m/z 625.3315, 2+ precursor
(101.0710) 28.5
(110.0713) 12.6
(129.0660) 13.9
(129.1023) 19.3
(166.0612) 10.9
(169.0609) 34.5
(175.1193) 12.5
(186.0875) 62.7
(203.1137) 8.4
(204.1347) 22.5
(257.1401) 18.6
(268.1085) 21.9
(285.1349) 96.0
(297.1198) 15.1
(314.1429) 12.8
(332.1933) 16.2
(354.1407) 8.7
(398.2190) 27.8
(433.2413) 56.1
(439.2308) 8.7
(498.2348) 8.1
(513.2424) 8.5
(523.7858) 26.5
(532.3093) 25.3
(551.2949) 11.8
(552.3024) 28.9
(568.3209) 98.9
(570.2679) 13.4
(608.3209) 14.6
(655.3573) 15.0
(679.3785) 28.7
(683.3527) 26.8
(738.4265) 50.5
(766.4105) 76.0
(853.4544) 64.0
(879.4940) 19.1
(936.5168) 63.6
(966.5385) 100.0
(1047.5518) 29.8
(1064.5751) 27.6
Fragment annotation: 204.1347 -> y2 +GK; 332.1933 -> y3 +Q; 433.2413 -> y4 +T; 532.3093 -> y5 +V; 679.3785 -> y6 +F; 766.4105 -> y7 +S; 879.4940 -> y8 +L; 936.5168 -> y9 +G; 1064.5751 -> y10 +Q; 186.0875 -> b2 +GQ; 314.1429 -> b3 +Q; 129.1023 -> y1-H2O; 1047.5518 -> y10-NH3; 523.7858 -> y10-H2O^2; 169.0609 -> b2-NH3; 297.1198 -> b3-NH3; 354.1407 -> b4-NH3; 101.0710 -> immonium Q
Peptide: GQQGLSFVTQGK [very high, 99%]
PTMs: none
Chemical formula: C54H88N16O18
Theoretical neutral mass: 1248.6463 Da
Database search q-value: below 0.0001
From protein: DUF3124 domain-containing protein (Celly_0108, F0RFY3)
Location: 153-164
Species: Cellulophaga lytica
Neutral mass: 1248.648 Da
Residues whose order the peaks leave open: G1-Q2, G11-K12
Likely co-fragmented peptide: FHLDGIPPAQR, charge 2, m/z 625.84; its peaks: 175.1193 -> y1; 285.1349 -> b2; 398.2190 -> b3; 513.2424 -> b4; 568.3209 -> y5; 570.2679 -> b5; 683.3527 -> b6; 738.4265 -> y7; 853.4544 -> y8; 966.5385 -> y9

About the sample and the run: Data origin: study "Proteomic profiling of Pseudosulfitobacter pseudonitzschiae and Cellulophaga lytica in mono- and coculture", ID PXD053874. Organisms in this study: Cellulophaga lytica and Pseudosulfitobacter pseudonitzschiae. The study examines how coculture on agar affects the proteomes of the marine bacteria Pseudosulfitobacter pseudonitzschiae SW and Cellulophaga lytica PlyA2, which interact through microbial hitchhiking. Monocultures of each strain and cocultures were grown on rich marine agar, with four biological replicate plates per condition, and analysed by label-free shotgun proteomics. Recorded for this sample: material: cells from agar colonies; medium: RMAR agar (1.2% agar). Protease for the digest: trypsin. Which instrument and fragmentation? Orbitrap Exploris 480 and HCD.